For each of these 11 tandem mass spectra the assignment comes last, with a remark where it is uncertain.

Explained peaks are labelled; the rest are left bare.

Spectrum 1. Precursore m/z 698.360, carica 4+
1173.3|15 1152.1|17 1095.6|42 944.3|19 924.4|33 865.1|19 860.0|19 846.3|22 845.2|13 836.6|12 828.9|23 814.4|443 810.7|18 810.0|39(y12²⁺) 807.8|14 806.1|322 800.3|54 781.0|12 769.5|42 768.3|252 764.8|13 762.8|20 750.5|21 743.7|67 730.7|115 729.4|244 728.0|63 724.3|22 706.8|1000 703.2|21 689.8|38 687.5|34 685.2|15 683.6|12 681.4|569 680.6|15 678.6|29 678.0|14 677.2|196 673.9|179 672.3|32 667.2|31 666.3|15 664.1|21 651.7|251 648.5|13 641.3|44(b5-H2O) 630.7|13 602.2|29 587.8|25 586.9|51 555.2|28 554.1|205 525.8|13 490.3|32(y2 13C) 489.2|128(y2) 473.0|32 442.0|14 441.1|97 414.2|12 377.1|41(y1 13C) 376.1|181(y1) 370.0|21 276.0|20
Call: [TMT6plex]-GVEGSWVDIC[Carbamidomethyl]NNPAMEAEILK[TMT6plex]
Est. probability: 0.90
Mods: a TMT 6/10/11-plex tag on the N-terminus, carbamidomethylation on C10 and a TMT 6/10/11-plex tag on K21; Chemical formula: C116[13C]8H198N28[15N]2O38S2; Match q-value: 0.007

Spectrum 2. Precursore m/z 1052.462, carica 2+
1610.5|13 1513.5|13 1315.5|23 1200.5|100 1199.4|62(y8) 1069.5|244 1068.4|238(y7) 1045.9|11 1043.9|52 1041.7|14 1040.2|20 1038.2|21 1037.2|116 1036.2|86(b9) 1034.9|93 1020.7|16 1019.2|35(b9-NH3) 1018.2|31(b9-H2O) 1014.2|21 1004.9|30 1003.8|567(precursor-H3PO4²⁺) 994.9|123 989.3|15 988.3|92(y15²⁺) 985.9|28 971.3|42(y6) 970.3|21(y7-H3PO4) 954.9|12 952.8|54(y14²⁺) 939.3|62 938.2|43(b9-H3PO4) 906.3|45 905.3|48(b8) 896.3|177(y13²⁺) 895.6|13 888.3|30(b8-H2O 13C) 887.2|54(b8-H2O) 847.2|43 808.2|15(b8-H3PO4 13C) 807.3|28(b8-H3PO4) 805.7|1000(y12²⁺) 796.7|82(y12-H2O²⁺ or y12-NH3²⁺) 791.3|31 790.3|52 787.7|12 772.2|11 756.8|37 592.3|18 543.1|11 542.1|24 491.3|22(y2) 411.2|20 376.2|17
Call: [Acetyl]-SALT[Phospho]PPTDMPT[Phospho]PTTDK[TMT6plex]
Est. probability: 0.80
Competing matches: [Acetyl]-SALT[Phospho]PPTDMPTPT[Phospho]TDK[TMT6plex], probability 0.05; [Acetyl]-S[Phospho]ALTPPTDMPT[Phospho]PTTDK[TMT6plex], probability 0.05
The site of the modification is ambiguous.

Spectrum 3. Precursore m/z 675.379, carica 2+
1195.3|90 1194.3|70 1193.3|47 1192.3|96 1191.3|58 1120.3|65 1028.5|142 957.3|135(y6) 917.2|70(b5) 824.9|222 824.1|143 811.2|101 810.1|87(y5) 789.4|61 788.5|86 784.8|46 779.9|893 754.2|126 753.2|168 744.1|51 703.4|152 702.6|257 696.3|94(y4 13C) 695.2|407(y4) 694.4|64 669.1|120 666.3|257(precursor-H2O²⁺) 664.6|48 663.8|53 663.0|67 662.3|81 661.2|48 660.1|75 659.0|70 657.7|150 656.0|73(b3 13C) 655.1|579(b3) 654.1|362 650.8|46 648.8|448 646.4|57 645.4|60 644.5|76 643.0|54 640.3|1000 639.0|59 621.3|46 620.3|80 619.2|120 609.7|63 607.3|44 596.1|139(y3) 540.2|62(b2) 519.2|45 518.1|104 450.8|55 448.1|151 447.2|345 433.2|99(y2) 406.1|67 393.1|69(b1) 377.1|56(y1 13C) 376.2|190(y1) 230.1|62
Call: [TMT6plex]-YFDVYGK[TMT6plex]
Est. probability: 0.99
Mods: a TMT 6/10/11-plex tag on the N-terminus and a TMT 6/10/11-plex tag on K7; Chemical formula: C60[13C]8H98N10[15N]2O16; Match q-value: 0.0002

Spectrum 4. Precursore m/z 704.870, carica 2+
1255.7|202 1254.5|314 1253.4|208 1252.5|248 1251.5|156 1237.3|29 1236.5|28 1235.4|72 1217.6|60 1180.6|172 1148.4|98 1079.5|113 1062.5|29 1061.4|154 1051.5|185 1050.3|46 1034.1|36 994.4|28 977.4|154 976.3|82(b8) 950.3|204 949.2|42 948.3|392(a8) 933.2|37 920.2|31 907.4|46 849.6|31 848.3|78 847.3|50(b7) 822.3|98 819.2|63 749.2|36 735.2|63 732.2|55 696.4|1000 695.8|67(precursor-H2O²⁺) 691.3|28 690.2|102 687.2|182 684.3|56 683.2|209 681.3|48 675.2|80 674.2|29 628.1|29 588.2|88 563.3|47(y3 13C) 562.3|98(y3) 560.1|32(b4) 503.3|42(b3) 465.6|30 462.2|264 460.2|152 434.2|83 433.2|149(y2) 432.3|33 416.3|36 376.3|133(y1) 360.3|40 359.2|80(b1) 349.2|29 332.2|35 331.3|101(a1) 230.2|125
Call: [TMT6plex]-EGSGTGEEGK[TMT6plex]
Est. probability: 0.99
Mods: a TMT 6/10/11-plex tag on the N-terminus and a TMT 6/10/11-plex tag on K10; Chemical formula: C52[13C]8H99N13[15N]2O23; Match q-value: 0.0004

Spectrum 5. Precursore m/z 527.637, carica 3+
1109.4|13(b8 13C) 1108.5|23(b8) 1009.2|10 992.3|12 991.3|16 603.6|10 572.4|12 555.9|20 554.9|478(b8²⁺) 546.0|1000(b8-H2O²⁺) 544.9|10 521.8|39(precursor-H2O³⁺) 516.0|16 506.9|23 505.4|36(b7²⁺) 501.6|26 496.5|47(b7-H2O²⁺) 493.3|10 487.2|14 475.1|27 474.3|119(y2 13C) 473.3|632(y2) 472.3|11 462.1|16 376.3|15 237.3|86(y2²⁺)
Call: [TMT6plex]-SFLEDTSVPK[TMT6plex]
Est. probability: 0.90
Mods: a TMT 6/10/11-plex tag on the N-terminus and a TMT 6/10/11-plex tag on K10; Chemical formula: C66[13C]8H119N13[15N]2O22; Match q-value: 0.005

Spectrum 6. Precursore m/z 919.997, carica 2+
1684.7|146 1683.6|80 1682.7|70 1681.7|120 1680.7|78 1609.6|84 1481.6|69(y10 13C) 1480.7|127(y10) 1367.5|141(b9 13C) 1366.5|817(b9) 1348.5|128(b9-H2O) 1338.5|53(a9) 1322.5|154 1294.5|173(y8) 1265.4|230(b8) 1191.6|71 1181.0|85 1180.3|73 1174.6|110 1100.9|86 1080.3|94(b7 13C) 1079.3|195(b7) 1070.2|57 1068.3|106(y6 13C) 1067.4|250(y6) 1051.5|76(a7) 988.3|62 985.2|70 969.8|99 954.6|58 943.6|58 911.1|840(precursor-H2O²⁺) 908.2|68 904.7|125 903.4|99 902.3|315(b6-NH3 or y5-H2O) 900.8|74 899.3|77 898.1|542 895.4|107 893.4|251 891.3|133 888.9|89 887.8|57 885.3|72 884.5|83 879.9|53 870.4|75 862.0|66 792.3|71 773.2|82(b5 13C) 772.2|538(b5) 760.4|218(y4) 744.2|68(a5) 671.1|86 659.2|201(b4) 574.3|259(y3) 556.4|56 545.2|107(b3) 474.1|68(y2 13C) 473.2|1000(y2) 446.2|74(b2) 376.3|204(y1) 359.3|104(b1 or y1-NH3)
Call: [TMT6plex]-ESVNLFC[Carbamidomethyl]WTPK[TMT6plex]
Est. probability: 0.99
Mods: a TMT 6/10/11-plex tag on the N-terminus, carbamidomethylation on C7 and a TMT 6/10/11-plex tag on K11; Chemical formula: C79[13C]8H133N17[15N]2O22S; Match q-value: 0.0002

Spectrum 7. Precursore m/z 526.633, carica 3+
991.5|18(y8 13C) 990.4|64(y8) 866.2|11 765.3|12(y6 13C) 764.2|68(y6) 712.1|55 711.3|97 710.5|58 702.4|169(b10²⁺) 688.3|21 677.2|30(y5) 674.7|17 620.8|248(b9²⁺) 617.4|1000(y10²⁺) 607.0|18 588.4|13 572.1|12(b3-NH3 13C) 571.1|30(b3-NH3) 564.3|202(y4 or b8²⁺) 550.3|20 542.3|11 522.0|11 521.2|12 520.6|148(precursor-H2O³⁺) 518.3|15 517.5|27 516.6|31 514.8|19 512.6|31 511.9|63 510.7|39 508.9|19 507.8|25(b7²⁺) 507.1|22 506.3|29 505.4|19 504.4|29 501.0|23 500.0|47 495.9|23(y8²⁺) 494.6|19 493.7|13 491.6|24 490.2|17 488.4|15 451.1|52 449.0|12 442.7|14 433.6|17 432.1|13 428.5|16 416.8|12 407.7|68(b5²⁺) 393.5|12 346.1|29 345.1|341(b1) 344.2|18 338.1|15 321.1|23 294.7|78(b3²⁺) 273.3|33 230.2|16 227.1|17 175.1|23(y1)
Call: [TMT6plex]-DSRPESIIIYR
Est. probability: 0.99
Mods: a TMT 6/10/11-plex tag on the N-terminus; Chemical formula: C67[13C]4H117N18[15N]O21; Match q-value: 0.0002

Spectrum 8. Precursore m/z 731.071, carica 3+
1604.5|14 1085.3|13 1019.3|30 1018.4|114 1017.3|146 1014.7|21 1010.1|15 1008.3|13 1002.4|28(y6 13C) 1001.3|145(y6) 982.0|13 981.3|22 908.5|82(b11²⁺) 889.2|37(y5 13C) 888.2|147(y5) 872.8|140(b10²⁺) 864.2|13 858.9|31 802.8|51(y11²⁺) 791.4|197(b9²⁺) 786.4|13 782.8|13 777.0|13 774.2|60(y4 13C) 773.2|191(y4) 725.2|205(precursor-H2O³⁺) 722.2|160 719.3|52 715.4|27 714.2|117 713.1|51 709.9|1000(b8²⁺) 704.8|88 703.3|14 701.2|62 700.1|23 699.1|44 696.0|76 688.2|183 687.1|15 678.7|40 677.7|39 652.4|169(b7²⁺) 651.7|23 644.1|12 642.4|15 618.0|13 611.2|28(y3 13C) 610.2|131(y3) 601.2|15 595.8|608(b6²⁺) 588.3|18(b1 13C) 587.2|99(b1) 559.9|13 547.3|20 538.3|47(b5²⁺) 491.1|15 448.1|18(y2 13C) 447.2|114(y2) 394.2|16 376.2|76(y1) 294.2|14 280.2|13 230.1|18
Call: [TMT6plex]-K[TMT6plex]PYNNDIDYYAK[TMT6plex]
Est. probability: 0.99
Mods: a TMT 6/10/11-plex tag on the N-terminus, a TMT 6/10/11-plex tag on K1 and a TMT 6/10/11-plex tag on K12; Chemical formula: C93[13C]12H158N19[15N]3O28; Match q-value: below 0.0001

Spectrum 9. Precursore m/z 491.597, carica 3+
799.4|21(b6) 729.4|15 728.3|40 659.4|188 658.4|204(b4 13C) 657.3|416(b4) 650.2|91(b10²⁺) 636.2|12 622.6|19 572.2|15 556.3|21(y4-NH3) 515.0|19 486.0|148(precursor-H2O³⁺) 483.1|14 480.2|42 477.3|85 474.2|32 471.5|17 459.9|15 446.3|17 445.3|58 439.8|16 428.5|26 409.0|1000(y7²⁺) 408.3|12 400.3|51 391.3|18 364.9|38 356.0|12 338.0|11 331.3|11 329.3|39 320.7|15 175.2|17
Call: [TMT6plex]-TNPDAATQNRR
Est. probability: 0.99
Mods: a TMT 6/10/11-plex tag on the N-terminus; Chemical formula: C56[13C]4H102N21[15N]O21; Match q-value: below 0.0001

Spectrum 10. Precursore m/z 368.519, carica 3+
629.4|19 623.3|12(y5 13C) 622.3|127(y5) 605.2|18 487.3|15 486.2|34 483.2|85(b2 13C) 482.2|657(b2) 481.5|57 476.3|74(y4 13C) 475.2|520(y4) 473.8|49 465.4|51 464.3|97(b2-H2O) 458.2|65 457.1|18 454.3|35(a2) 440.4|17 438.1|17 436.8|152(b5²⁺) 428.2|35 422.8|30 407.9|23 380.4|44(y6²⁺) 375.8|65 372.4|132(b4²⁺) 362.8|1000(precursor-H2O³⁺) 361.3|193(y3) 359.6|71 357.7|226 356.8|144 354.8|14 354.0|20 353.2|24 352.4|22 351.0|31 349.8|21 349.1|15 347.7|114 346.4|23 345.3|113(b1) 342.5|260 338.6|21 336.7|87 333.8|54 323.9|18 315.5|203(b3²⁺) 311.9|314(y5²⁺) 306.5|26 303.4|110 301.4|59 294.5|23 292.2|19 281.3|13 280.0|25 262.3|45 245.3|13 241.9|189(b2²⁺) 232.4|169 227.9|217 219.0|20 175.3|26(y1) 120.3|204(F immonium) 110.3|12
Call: [TMT6plex]-DHFNEGR
Est. probability: 0.99
Mods: a TMT 6/10/11-plex tag on the N-terminus; Chemical formula: C44[13C]4H71N14[15N]O15; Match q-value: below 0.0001

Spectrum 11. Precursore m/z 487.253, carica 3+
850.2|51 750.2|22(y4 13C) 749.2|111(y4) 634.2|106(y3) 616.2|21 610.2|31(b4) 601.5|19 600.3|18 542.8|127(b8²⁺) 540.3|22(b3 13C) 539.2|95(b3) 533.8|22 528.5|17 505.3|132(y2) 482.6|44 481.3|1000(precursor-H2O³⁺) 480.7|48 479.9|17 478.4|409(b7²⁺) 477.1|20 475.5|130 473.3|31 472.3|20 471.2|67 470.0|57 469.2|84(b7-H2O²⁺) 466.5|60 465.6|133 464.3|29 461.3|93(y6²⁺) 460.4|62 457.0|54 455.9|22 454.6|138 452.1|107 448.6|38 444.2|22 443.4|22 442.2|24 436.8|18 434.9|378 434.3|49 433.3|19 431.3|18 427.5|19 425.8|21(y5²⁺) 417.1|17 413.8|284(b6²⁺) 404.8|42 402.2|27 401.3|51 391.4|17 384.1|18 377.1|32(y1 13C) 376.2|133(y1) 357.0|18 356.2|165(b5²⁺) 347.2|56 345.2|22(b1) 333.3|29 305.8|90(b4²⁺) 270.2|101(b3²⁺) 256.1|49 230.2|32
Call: [TMT6plex]-DGHATDEEK[TMT6plex]
Est. probability: 0.99
Mods: a TMT 6/10/11-plex tag on the N-terminus and a TMT 6/10/11-plex tag on K9; Chemical formula: C55[13C]8H100N14[15N]2O23; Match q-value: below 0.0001

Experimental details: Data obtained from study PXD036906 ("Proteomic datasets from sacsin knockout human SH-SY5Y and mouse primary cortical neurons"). In terms of species, the sample is from Mus musculus. Protease used: trypsin. Fragmentation type: CID. Low-resolution MS/MS; allow 0.5 m/z on fragment masses.